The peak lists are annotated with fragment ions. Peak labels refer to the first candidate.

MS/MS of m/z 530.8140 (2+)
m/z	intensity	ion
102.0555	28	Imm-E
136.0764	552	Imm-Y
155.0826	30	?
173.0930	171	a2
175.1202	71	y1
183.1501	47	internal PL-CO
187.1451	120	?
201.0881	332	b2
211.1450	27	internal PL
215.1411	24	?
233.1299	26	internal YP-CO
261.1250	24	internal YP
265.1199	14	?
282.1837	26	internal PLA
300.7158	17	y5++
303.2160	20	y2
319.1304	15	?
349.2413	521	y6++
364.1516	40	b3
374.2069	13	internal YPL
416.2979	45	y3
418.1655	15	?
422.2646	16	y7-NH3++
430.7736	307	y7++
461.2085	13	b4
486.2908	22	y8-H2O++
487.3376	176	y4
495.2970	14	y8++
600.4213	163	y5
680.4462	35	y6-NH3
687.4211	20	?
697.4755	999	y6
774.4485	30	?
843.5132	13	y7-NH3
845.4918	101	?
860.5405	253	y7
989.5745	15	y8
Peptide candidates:
* AEYPLAIKR: confident, 99%
Modifications: none
Molecular formula: C49H81N13O13
Precursor mass error: +5.4 ppm
Bond coverage: 8 of 8
Measured neutral mass: 1059.613 Da
Residues whose order the peaks leave open: none

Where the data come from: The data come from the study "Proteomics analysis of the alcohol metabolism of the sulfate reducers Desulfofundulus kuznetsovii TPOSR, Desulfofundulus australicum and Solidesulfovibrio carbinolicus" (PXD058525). Sample details: material: cells; genotype: wild type; treatment: electron donor: methanol; dose: 20 mM; medium: sulfate basal medium with cobalt and vitamin B12; time: mid-exponential phase. Digestion enzyme: trypsin. Fragmentation was carried out by HCD, with Orbitrap Exploris 480 as the instrument.